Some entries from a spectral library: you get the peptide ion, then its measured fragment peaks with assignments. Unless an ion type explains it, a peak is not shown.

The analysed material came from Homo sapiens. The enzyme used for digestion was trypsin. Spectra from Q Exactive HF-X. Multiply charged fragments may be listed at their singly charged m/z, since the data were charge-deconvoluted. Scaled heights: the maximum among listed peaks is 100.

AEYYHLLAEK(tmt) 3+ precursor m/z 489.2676
102.055 47% imm. E
110.072 100% imm. H
136.076 49% imm. Y
173.093 72% a2
201.088 22% b2
223.156 23% int HL-CO
230.171 94% cleaved tag
251.151 24% int HL
273.135 9% int YH-CO
301.131 29% int YH
376.277 87% y1
414.215 12% int YHL
464.194 44% int YYH
487.309 11% y2-H2O
505.320 38% y2
576.357 58% y3
577.280 5% int YYHL
689.442 55% y4
802.527 30% y5
939.587 6% y6
How sure: near certain, 99%